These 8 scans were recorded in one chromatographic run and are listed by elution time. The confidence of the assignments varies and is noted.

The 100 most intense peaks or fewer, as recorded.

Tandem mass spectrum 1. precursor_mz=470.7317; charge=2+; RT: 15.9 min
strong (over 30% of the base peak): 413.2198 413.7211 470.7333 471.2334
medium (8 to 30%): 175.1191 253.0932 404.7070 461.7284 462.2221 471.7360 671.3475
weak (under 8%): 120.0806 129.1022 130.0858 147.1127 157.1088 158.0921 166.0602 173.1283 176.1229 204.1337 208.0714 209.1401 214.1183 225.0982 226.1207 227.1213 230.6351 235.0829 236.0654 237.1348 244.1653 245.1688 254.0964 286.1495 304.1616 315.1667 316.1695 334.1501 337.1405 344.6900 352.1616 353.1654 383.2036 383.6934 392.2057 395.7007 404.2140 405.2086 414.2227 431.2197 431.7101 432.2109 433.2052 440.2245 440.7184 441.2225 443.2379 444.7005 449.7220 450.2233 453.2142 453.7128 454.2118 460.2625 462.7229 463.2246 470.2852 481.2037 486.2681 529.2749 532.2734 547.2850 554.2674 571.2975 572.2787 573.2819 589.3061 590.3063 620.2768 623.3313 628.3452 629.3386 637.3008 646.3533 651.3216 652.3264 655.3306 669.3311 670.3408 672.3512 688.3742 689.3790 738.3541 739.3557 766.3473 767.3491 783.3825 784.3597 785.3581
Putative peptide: DHVERER (confidence 0.99)
Monoisotopic mass: 939.4522 Da
Intensity explained: 82%
Observed mass: 939.449 Da
Labelled peaks: 175.1191: y1 +R, 304.1616: y2 +E, 460.2625: y3 +R, 589.3061: y4 +E, 688.3742: y5 +V, 344.6900: y5^2, 413.2198: y6^2 +H, 253.0932: b2 +DH, 352.1616: b3 +V, 481.2037: b4 +E, 637.3008: b5 +R, 766.3473: b6 +E, 157.1088: y1-H2O, 158.0921: y1-NH3, 286.1495: y2-H2O, 443.2379: y3-NH3, 571.2975: y4-H2O, 572.2787: y4-NH3, 671.3475: y5-NH3, 404.2140: y6-H2O^2, 404.7070: y6-NH3^2, 235.0829: b2-H2O, 334.1501: b3-H2O, 620.2768: b5-NH3, 225.0982: a2, 738.3541: a6, 461.7284: parent-H2O^2, 462.2221: parent-NH3^2, 470.7333: parent^2, 209.1401: int(HV-CO), 237.1348: int(HV), 176.1229: y1+i, 254.0964: b2+i, 353.1654: b3+i, 405.2086: y6-NH3^2+i, 413.7211: y6^2+i, 414.2227: y6^2+2i, 462.7229: parent-NH3^2+i, 463.2246: parent-NH3^2+2i, 471.2334: parent^2+i, 471.7360: parent^2+2i, 573.2819: y4-NH3+i, 590.3063: y4+i, 672.3512: y5-NH3+i, 689.3790: y5+i, 739.3557: a6+i, 767.3491: b6+i

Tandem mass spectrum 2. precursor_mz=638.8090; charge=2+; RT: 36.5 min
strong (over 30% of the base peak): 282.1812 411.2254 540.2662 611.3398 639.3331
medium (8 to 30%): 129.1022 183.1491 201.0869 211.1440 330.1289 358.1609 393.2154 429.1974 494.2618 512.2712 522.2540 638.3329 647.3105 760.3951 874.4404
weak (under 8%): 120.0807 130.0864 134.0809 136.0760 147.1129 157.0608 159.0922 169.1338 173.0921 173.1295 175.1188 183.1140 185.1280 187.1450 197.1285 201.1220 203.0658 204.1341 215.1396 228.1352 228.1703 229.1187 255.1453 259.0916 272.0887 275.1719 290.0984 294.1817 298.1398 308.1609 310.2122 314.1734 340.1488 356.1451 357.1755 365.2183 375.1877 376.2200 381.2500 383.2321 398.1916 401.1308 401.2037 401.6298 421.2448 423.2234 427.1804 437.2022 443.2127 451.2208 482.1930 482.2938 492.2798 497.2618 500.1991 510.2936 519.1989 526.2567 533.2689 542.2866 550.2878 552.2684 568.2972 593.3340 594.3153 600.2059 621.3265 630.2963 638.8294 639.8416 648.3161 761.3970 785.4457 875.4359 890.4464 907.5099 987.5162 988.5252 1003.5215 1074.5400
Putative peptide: SN[Deamidated]SLNINTAADR (confidence 0.90)
Monoisotopic mass: 1275.6055 Da
Intensity explained: 11%
Source protein: Ig-like domain-containing protein (LOC127359606, A0A8P4FVP1)
Observed mass: 1275.603 Da
Labelled peaks: 175.1188: y1 +R, 533.2689: y5, 647.3105: y6 +N, 760.3951: y7 +I, 874.4404: y8 +N, 987.5162: y9 +L, 494.2618: y9^2, 1074.5400: y10 +S, 203.0658: b2 +SN[Deamidated], 290.0984: b3 +S, 272.0887: b3-H2O, 500.1991: b5-NH3, 630.2963: parent-NH3^2, 648.3161: y6+i, 761.3970: y7+i, 875.4359: y8+i, 988.5252: y9+i

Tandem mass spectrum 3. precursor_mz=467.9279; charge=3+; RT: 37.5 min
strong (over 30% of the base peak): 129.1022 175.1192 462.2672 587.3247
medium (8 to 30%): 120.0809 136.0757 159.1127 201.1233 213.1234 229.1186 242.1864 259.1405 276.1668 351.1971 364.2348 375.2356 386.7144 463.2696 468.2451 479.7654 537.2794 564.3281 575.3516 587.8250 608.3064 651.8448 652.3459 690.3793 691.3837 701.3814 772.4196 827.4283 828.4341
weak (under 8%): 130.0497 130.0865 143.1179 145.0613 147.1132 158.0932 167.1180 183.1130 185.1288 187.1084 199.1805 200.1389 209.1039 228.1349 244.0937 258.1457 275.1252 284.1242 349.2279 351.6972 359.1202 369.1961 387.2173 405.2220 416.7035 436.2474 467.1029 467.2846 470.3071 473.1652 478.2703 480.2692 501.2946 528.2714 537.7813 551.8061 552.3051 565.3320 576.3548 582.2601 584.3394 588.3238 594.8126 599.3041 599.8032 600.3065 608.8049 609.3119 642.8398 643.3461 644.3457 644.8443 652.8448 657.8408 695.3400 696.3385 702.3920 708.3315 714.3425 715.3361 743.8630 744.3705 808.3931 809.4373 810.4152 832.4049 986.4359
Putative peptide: LKIN[Deamidated]NQDISVTR (confidence 0.70); LKINN[Deamidated]QDISVTR (confidence 0.25)
Source protein: Inter-alpha-trypsin inhibitor heavy chain 3b, tandem duplicate 1 (LOC127372346, A0A8P4KPX1)
Observed mass: 1400.762 Da
Labelled peaks, taking the likeliest candidate: 175.1192: y1 +R, 276.1668: y2 +T, 375.2356: y3 +V, 462.2672: y4 +S, 575.3516: y5 +I, 690.3793: y6 +D, 242.1864: b2 +LK, 584.3394: b5 +IN[Deamidated]N, 827.4283: b7 +QD, 158.0932: y1-NH3, 259.1405: y2-NH3, 473.1652: int(N[Deamidated]NQD), 463.2696: y4+i, 576.3548: y5+i, 691.3837: y6+i, 828.4341: b7+i

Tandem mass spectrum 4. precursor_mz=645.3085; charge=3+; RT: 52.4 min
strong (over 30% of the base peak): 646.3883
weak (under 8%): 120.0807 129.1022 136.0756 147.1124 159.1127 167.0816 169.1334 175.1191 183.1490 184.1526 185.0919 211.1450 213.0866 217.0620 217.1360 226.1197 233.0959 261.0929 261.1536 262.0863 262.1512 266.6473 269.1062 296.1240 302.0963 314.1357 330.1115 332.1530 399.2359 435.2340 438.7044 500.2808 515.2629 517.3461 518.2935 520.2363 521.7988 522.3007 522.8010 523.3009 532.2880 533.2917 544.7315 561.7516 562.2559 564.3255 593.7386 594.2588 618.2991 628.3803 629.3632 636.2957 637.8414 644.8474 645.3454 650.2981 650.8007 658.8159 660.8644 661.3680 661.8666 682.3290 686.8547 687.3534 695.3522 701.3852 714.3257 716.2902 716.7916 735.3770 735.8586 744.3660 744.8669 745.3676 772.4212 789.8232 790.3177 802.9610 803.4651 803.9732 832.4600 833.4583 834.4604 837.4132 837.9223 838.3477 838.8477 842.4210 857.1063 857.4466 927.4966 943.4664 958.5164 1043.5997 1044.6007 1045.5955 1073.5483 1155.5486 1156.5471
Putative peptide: EMSVN[Deamidated]GELDSVAHGGFKR (confidence 0.95)
Monoisotopic mass: 1932.9000 Da
Intensity explained: 11%
Source protein: Inter-alpha-trypsin inhibitor heavy chain 3b, tandem duplicate 1 (LOC127372346, A0A8P4KPX1)
Observed mass: 1932.904 Da
Labelled peaks: 175.1191: y1 +R, 564.3255: y5, 701.3852: y6 +H, 772.4212: y7 +A, 958.5164: y9 +SV, 1073.5483: y10 +D, 686.8547: y13^2 +GEL, 744.3660: y14^2 +N[Deamidated], 837.4132: y16^2 +SV, 261.0929: b2 +EM, 735.8586: y14-NH3^2, 330.1115: b3-H2O, 233.0959: a2, 120.0807: imm(F), 687.3534: y13^2+i, 744.8669: y14^2+i, 745.3676: y14^2+2i, 837.9223: y16^2+i

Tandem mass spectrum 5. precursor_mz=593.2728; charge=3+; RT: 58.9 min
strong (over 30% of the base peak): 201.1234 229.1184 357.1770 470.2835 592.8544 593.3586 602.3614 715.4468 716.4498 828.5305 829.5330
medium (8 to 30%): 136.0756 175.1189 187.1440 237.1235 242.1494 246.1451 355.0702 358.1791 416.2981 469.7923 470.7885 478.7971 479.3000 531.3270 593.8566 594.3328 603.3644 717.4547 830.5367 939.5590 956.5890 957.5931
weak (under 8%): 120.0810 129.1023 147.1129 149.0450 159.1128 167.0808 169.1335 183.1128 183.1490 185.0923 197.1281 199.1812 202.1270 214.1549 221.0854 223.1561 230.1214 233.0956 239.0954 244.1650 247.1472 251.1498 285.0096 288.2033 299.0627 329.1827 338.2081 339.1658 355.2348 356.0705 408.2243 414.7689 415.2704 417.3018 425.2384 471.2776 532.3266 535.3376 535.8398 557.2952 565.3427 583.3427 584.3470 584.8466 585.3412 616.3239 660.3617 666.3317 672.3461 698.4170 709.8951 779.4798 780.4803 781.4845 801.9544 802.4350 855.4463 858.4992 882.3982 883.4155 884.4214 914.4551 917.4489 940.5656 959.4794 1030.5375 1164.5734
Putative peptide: EMSVN[Deamidated]GELDSVAHGGFK (confidence 0.35)
Observed mass: 1776.797 Da
Labelled peaks: 147.1129: y1 +K, 408.2243: y4 +GGF, 616.3239: y6 +AH, 802.4350: y8 +SV, 917.4489: y9 +D, 1030.5375: y10 +L, 129.1023: y1-H2O, 233.0956: a2, 120.0810: imm(F)

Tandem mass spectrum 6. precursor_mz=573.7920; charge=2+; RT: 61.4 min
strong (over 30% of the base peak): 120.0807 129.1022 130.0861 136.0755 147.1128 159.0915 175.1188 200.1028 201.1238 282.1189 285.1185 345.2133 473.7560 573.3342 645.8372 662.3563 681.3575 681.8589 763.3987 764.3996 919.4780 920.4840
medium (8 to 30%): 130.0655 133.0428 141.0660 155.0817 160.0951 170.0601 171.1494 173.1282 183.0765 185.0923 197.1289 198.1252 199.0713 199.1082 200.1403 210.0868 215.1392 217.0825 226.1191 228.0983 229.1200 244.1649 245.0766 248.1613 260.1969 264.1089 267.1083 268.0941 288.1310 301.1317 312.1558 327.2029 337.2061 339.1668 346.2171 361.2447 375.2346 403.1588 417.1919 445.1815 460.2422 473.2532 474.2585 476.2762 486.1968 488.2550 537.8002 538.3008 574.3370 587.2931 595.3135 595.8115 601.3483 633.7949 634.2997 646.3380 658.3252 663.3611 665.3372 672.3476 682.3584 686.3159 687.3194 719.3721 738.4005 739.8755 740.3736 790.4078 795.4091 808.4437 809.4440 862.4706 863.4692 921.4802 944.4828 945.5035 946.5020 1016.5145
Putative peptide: [Delta:H(2)C(2)]-NSGVTWDTLK (confidence 0.90)
Monoisotopic mass: 1145.5717 Da
Intensity explained: 31%
Observed mass: 1145.569 Da
Labelled peaks: 147.1128: y1 +K, 260.1969: y2 +L, 361.2447: y3 +T, 476.2762: y4 +D, 662.3563: y5 +W, 763.3987: y6 +T, 862.4706: y7 +V, 141.0660: b1 +[Delta:H(2)C(2)]-N, 228.0983: b2 +S, 285.1185: b3 +G, 129.1022: y1-H2O, 130.0861: y1-NH3, 210.0868: b2-H2O, 267.1083: b3-H2O, 268.0941: b3-NH3, 200.1028: a2, 403.1588: int(TWD), 159.0915: imm(W), 160.0951: imm(W)+i, 663.3611: y5+i, 764.3996: y6+i, 863.4692: y7+i

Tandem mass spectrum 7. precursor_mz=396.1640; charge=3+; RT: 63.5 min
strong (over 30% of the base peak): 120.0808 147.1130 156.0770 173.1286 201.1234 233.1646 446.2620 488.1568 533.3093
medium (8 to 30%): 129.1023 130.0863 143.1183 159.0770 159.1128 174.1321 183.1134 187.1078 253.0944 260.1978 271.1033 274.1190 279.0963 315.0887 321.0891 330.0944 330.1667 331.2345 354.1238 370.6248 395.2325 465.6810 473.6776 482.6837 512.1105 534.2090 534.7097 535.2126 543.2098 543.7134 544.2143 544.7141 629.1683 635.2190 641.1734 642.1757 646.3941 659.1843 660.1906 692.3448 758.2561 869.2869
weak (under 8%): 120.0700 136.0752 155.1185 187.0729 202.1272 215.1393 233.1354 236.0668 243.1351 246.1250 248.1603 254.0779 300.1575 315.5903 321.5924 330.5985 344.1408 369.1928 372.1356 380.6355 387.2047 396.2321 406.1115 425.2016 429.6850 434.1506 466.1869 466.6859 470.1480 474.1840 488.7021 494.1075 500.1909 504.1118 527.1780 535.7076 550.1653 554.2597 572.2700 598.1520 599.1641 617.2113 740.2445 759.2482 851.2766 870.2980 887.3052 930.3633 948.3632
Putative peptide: no confident match
Observed mass: 1185.470 Da

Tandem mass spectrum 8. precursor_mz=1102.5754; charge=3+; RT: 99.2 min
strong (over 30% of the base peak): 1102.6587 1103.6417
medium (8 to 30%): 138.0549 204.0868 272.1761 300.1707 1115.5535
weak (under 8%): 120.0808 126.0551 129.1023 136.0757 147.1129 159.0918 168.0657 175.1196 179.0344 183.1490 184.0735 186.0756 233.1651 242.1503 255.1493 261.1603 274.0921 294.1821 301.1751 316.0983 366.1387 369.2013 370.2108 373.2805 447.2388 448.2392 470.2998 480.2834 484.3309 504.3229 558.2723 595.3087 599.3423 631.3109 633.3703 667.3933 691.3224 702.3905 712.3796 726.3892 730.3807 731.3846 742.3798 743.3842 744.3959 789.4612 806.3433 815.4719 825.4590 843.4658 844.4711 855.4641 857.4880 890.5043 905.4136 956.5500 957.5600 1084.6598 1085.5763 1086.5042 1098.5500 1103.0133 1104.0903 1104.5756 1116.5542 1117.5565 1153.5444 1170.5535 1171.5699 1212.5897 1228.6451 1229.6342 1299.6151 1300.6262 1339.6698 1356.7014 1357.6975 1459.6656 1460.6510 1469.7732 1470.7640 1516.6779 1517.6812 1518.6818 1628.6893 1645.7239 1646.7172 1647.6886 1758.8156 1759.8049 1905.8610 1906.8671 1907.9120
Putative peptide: ETWN[Deamidated]PSARNLPTVLQQIQLPIVDQDIC[Carbamidomethyl]R (confidence 0.40); ETWNPSARNLPTVLQQIQLPIVDQDIC[Carbamidomethyl]R as its M+1 isotope (confidence 0.30); ETWNPSARN[Deamidated]LPTVLQQIQLPIVDQDIC[Carbamidomethyl]R (confidence 0.10)
Source protein: Prothrombin (f2, A0A8C4GZK5)
Observed mass: 3304.704 Da
Labelled peaks, taking the likeliest candidate: 175.1196: y1 +R, 691.3224: y5, 806.3433: y6 +D, 905.4136: y7 +V, 1115.5535: y9 +PI, 558.2723: y9^2, 1228.6451: y10 +L, 1356.7014: y11 +Q, 1469.7732: y12 +I, 1170.5535: b10, 1339.6698: y11-NH3, 726.3892: y12-H2O^2, 1153.5444: b10-NH3, 159.0918: imm(W), 1116.5542: y9+i, 1117.5565: y9+2i, 1357.6975: y11+i, 1470.7640: y12+i

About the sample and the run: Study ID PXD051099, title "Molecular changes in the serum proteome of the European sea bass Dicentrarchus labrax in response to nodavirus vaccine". The sample derives from Dicentrarchus labrax. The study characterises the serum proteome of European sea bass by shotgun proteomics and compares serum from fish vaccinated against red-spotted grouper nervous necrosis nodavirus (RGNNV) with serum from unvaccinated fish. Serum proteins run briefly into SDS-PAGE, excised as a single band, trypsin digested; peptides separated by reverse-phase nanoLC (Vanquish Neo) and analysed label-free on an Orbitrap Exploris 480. Conditions of this sample: material: blood serum. Protein cleavage by trypsin. Spectrometer: Orbitrap Exploris 480.